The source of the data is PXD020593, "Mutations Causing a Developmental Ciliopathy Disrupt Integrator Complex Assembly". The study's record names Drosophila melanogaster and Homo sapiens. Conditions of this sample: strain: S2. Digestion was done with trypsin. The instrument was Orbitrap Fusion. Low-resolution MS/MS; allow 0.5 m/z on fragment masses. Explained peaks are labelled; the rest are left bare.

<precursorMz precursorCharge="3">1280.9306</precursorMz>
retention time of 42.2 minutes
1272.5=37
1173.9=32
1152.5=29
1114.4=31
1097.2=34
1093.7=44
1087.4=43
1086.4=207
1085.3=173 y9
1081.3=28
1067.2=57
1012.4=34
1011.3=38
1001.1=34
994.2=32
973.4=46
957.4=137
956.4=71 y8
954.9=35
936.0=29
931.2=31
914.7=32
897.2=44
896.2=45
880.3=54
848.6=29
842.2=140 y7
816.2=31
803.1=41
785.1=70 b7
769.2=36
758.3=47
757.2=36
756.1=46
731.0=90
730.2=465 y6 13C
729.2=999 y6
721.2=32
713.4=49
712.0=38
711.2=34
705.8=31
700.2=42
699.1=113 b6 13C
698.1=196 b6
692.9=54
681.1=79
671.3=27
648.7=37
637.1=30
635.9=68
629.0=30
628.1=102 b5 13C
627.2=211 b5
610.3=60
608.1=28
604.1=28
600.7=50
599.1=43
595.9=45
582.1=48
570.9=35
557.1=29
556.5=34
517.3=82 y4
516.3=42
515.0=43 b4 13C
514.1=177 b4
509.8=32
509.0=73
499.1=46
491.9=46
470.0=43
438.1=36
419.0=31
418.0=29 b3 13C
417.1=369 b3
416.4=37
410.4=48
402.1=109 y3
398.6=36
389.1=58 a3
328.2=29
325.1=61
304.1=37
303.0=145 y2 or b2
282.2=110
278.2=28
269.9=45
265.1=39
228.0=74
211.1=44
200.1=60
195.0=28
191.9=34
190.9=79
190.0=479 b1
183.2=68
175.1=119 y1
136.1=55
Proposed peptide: [Acetyl]-M[Oxidation]INPIASESEAINSATYVDNYIDSVENLPDDVQR (0.99)
Elemental formula: C163H254N42O63S
Theoretical neutral mass: 3839.7684 Da
Precursor error: +0.4 ppm
Intensity explained: 53%
Bond coverage: 13 of 33
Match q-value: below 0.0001
Neutral mass: 3839.770 Da